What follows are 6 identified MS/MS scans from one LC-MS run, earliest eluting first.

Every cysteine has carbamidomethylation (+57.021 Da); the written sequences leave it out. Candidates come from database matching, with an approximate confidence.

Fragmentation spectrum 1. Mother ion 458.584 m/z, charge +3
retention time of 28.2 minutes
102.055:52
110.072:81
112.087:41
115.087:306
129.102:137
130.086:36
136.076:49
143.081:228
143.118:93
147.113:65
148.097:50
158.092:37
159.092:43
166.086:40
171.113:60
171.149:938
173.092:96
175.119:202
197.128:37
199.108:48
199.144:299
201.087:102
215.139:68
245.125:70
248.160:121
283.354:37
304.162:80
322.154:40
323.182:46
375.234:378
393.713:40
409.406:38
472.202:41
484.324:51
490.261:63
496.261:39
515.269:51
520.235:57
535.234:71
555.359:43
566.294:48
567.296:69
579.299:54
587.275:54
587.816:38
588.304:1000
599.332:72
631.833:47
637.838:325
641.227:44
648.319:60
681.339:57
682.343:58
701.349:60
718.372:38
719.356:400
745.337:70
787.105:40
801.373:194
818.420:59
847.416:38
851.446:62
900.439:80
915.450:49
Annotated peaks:
175.119: y1
375.234: y3
490.261: y4
718.372: y6
847.416: y7
588.304: y10^2+
637.838: y11^2+
199.144: b2
158.092: y1-17
245.125: y2-17
701.349: y6-17
579.299: y10-18^2+
171.149: a2
143.118: internal VA-28
171.113: internal VA
173.092: internal AT
102.055: immonium E
112.087: immonium R-17
Top candidate: VVATREEVDISR, high, 99%
Calculated monoisotopic mass: 1372.7310 Da | Intensity explained: 52% | Backbone bonds with an ion: 7 of 11 | Residues the ladder does not order: A3-R5, E7-V8, I10-S11

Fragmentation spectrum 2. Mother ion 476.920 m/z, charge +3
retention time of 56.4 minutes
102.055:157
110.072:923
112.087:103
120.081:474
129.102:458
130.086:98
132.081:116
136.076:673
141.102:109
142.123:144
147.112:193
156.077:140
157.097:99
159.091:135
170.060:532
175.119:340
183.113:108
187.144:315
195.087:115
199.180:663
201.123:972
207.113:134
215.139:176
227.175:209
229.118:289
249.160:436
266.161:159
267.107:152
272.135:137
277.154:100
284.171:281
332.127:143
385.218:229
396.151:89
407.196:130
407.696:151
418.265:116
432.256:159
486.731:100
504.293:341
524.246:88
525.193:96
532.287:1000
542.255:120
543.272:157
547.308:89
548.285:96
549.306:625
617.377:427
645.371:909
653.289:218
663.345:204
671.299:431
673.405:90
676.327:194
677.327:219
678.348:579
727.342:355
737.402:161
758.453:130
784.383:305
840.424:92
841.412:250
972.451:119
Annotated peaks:
147.112: y1
284.171: y2
207.113: y3^2+
542.255: y4
671.299: y5
784.383: y6
272.135: b2
385.218: b3
532.287: b4
645.371: b5
758.453: b6
129.102: y1-18
130.086: y1-17
266.161: y2-18
524.246: y4-18
653.289: y5-18
504.293: a4
617.377: a5
396.151: internal EEH
525.193: internal EEEH
102.055: immonium E
110.072: immonium H
112.087: immonium R-17
120.081: immonium F
Top candidate: DRLFILEEEHK, high, 99%
Calculated monoisotopic mass: 1427.7409 Da | Intensity explained: 43% | Backbone bonds with an ion: 9 of 10 | Residues the ladder does not order: D1-R2

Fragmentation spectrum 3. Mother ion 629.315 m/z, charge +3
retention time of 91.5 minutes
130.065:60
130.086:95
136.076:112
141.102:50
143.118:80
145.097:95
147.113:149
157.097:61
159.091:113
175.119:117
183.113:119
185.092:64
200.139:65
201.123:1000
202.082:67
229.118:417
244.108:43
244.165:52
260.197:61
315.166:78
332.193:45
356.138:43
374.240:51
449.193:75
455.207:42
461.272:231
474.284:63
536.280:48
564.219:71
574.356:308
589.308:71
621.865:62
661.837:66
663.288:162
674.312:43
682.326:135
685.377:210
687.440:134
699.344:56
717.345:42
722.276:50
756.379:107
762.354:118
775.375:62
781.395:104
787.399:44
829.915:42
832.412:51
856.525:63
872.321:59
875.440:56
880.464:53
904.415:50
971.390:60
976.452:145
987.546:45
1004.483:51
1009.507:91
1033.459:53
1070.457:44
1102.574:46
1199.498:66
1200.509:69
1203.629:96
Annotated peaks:
147.113: y1
260.197: y2
374.240: y3
461.272: y4
574.356: y5
687.440: y6
987.546: y9
1102.574: y10
1203.629: y11
229.118: b2
1070.457: b10
1199.498: b11
130.086: y1-17
661.837: y12-18^2+
201.123: a2
202.082: internal SN
315.166: internal ISN
356.138: internal SMH
455.207: internal VSMH
1200.509: b11 isotope
Top candidate: DLVSMHTDGNEIISNIK, high, 99%
Calculated monoisotopic mass: 1884.9251 Da | Intensity explained: 48% | Backbone bonds with an ion: 11 of 16 | Residues the ladder does not order: D1-L2, V3-H6, G9-N10

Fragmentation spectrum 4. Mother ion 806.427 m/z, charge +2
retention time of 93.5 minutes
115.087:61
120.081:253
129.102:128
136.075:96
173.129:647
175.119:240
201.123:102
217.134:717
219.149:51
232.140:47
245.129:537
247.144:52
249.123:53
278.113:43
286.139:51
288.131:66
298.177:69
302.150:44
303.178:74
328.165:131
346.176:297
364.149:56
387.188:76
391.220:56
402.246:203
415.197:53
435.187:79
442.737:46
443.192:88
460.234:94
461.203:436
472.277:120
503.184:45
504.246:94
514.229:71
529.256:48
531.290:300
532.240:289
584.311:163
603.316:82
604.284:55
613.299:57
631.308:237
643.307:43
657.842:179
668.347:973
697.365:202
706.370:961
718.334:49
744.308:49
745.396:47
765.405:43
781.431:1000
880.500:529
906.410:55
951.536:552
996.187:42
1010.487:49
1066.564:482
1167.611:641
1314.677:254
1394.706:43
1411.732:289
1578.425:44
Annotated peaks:
175.119: y1
303.178: y2
402.246: y3
531.290: y4
668.347: y5
781.431: y6
880.500: y7
951.536: y8
1066.564: y9
1167.611: y10
584.311: y10^2+
1314.677: y11
657.842: y11^2+
1411.732: y12
706.370: y12^2+
201.123: b2
298.177: b3
1394.706: y12-17
697.365: y12-18^2+
643.307: b6-18
173.129: a2
217.134: internal PF-28
245.129: internal PF
249.123: internal FT
286.139: internal DAV
328.165: internal PFT-18
346.176: internal PFT
364.149: internal FTD
387.188: internal TDAV
435.187: internal FTDA
461.203: internal PFTD
532.240: internal PFTDA
631.308: internal PFTDAV
120.081: immonium F
Top candidate: SLPFTDAVIHEVQR, high, 99%
Calculated monoisotopic mass: 1610.8417 Da | Intensity explained: 86% | Backbone bonds with an ion: 12 of 13 | Residues the ladder does not order: S1-L2

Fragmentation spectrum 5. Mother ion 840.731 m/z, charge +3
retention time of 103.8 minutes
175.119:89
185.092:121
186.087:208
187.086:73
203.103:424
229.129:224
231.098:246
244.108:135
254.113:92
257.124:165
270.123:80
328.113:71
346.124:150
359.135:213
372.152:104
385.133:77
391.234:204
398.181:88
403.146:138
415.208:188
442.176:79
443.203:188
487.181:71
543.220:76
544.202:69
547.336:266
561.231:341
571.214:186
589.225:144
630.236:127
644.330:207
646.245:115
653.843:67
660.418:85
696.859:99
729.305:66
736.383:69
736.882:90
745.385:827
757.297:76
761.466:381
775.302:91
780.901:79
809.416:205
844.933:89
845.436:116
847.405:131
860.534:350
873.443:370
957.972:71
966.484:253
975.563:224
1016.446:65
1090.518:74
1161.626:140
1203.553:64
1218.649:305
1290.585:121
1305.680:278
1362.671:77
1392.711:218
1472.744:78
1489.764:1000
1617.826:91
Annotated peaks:
391.234: y3
547.336: y4
660.418: y5
761.466: y6
860.534: y7
975.563: y8
1161.626: y10
1218.649: y11
1305.680: y12
1392.711: y13
696.859: y13^2+
1489.764: y14
745.385: y14^2+
780.901: y15^2+
1617.826: y16
809.416: y16^2+
844.933: y17^2+
873.443: y18^2+
966.484: y19^2+
231.098: b2
346.124: b3
403.146: b4
589.225: b5
775.302: b6
1472.744: y14-17
736.383: y14-18^2+
957.972: y19-17^2+
328.113: b3-18
385.133: b4-18
571.214: b5-18
757.297: b6-18
203.103: a2
561.231: a5
185.092: internal PS
186.087: internal GAG
244.108: internal GW
257.124: internal GAGA
359.135: internal DGW
736.882: y14-18^2+ isotope
845.436: y17^2+ isotope
Top candidate: TEDGWWGAGAPSSGGEDVTIRPFK, high, 99%
Calculated monoisotopic mass: 2519.1717 Da | Intensity explained: 77% | Backbone bonds with an ion: 19 of 23 | Residues the ladder does not order: T1-E2, G15-E16, P22-K24

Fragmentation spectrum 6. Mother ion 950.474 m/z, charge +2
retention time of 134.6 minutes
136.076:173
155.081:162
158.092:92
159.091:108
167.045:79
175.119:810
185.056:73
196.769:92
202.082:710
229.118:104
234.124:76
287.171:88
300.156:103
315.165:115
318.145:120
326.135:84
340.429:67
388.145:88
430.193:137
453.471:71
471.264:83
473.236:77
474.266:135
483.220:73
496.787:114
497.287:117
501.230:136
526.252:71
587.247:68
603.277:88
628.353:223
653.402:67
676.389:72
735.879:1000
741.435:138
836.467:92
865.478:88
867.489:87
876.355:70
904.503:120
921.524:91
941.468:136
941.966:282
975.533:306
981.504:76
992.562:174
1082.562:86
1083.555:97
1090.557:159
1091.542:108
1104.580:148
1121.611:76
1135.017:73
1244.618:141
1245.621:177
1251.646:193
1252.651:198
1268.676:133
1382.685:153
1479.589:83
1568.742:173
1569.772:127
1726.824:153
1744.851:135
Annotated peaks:
175.119: y1
735.879: y12^2+
202.082: b2
315.165: b3
430.193: b4
158.092: y1-17
1568.742: y13-17
185.056: b2-17
287.171: a3
941.468: precursor-18^2+
941.966: precursor-17^2+
136.076: immonium Y
Top candidate: SNIDSMFEAYIANLRR, fairly high, 90%
Calculated monoisotopic mass: 1898.9309 Da | Intensity explained: 39% | Backbone bonds with an ion: 4 of 15 | Residues the ladder does not order: S1-N2, S5-R15

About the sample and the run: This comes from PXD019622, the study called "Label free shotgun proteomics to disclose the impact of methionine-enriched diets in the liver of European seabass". Material from Dicentrarchus labrax was analysed. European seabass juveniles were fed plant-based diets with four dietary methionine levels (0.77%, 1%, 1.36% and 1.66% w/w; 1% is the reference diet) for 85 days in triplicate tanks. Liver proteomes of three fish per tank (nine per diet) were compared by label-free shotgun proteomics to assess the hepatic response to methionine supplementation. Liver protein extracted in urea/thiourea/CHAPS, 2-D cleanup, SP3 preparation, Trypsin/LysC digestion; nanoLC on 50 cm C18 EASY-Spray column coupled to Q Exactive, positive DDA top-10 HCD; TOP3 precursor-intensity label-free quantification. Sample conditions: material: liver; time: 85 days of feeding. For digestion, trypsin was used. Data were collected on Q Exactive.